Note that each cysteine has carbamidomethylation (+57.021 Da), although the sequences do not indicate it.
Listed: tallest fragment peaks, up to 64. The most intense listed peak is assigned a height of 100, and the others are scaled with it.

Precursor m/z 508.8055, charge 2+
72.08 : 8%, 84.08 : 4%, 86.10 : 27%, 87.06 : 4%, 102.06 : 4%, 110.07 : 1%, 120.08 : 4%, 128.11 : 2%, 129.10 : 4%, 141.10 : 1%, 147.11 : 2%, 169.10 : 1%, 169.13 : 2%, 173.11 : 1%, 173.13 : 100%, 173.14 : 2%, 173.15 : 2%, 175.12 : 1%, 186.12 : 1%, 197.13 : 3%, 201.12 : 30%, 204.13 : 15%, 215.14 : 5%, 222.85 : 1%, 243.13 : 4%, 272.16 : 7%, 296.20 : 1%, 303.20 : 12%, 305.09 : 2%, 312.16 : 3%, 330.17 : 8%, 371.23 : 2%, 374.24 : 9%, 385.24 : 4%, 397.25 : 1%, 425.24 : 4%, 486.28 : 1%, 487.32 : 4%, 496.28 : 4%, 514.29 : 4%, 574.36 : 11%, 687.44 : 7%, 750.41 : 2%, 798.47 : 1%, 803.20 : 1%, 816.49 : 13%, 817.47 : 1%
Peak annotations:
ion	m/z
y1 +K	147.11
y2 +G	204.13
y3 +V	303.20
y4 +A	374.24
y5 +L	487.32
y6 +S	574.36
y7 +L	687.44
y8 +E	816.49
b2 +SL	201.12
b3 +E	330.17
y1-H2O	129.10
y2-H2O	186.12
y8-H2O	798.47
b3-H2O	312.16
b4-H2O	425.24
a2	173.13
internal-LE-CO	215.14
internal-LE	243.13
internal-SLA	272.16
internal-SLAV	371.23
internal-LSLA	385.24
imm. V	72.08
imm. K-NH3	84.08
imm. L/I	86.10
imm. E	102.06
Candidates:
1. SLELSLAVGK: high, 99%
Mass error: +5.0 ppm; Cleavages seen: 8 of 9; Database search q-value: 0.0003; Observed mass: 1015.596 Da; Order not shown by the fragments: S1-L2

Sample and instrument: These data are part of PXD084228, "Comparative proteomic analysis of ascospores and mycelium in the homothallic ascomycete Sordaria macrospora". Sample organism: Sordaria macrospora. Experimental condition: genotype: wild type; medium: SWG medium. Digestion enzyme: trypsin. Measured on Q Exactive HF (HCD).